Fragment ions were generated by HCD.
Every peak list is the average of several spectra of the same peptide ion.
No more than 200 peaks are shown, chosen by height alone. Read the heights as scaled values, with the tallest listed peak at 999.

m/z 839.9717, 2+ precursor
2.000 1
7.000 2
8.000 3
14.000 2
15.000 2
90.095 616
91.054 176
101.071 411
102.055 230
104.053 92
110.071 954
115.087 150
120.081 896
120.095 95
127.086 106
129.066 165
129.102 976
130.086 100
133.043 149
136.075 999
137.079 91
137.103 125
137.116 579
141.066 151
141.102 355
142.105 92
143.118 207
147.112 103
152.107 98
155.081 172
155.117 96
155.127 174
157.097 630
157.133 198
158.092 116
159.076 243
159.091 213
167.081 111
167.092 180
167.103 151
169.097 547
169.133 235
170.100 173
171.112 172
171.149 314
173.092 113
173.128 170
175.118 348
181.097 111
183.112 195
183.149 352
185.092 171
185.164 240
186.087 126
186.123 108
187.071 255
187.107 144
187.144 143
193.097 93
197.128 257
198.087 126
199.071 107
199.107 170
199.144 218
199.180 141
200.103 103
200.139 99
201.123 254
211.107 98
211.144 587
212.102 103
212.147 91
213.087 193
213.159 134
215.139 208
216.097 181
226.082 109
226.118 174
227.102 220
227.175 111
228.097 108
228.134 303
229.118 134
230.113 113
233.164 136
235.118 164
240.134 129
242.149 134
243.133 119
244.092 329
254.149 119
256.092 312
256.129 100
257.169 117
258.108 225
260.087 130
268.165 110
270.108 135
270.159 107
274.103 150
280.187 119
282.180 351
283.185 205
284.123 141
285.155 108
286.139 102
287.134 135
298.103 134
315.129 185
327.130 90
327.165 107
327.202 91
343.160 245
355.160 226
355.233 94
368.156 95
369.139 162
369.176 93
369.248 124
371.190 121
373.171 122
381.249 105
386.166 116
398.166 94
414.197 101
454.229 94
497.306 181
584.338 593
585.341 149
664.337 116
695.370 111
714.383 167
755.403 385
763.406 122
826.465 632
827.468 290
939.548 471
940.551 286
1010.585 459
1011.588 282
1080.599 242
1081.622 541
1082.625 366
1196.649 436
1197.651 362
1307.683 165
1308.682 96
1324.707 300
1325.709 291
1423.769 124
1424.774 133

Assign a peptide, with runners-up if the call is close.
GVVVQDAALLESGAAIR(+10.01)
Conf.: 99%

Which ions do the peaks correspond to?
129.102 = a(2); 826.465 = y(8); 157.097 = b(2); 584.338 = y(6); 1081.622 = y(11); 939.548 = y(9); 1010.585 = y(10); 1196.649 = y(12); 101.071 = Q immonium; 1082.625 = y(11) M+1; 1197.651 = y(12) M+1; 256.092 = int ESG-18; 1324.707 = y(13); 1325.709 = y(13) M+1; 827.468 = y(8) M+1; 940.551 = y(9) M+1; 1011.588 = y(10) M+1; 343.160 = int VQD; 102.055 = E immonium; 258.108 = int DAA; 315.129 = int QDA; 216.097 = int SGA; 497.306 = y(5); 1307.683 = y(13)-17; 274.103 = int ESG; 585.341 = y(6) M+1; 287.134 = int SGAA; 1424.774 = y(14) M+1; 198.087 = int SGA-18; 1423.769 = y(14); 369.248 = y(3); 371.190 = int DAAL; 386.166 = int QDAA; 695.370 = y(7)-18; 200.103 = int GAA; 414.197 = int VQDA; 1308.682 = y(13)-17 M+1; 355.233 = b(4); 327.202 = int VVQ

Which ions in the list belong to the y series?
y3, y5, y6, y8, y9, y10, y11, y12, y13 and y14.